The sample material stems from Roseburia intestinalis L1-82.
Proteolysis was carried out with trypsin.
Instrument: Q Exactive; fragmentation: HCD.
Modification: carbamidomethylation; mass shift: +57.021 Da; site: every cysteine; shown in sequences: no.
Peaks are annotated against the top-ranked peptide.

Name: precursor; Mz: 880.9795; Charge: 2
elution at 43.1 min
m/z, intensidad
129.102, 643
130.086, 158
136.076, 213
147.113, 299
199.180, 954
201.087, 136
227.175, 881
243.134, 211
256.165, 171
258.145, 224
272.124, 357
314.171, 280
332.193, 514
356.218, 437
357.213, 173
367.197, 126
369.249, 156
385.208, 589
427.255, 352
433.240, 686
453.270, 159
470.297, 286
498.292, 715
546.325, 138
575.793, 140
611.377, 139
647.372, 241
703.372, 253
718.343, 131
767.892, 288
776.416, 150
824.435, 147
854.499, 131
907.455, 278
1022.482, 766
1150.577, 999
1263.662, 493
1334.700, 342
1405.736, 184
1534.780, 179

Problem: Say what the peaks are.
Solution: {"147.11": "y1 +K", "332.19": "y3 +GQ", "433.24": "y4 +T", "546.33": "y5 +I", "647.37": "y6 +T", "776.42": "y7 +E", "907.46": "y8 +M", "1022.48": "y9 +D", "1150.58": "y10 +K", "575.79": "y10++", "1263.66": "y11 +I", "1334.70": "y12 +A", "1405.74": "y13 +A", "703.37": "y13++", "1534.78": "y14 +E", "767.89": "y14++", "824.44": "y15++ +L", "227.18": "b2 +LL", "356.22": "b3 +E", "427.26": "b4 +A", "498.29": "b5 +A", "611.38": "b6 +I", "854.50": "b8 +KD", "129.10": "y1-H2O", "130.09": "y1-NH3", "258.15": "y2-NH3", "199.18": "a2", "470.30": "a5", "201.09": "int. EA", "243.13": "int. LE", "256.17": "int. AAI", "272.12": "int. EAA", "314.17": "int. LEA", "357.21": "int. IKD", "385.21": "int. LEAA"}

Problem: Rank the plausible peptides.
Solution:
* LLEAAIKDMETITGQK: 0.99

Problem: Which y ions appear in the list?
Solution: y1, y3, y4, y5, y6, y7, y8, y9, y10, y11, y12, y13, y14 and y15.

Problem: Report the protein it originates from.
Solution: Large ribosomal subunit protein uL5 (rplE, C7GCZ3), residues 49 to 64.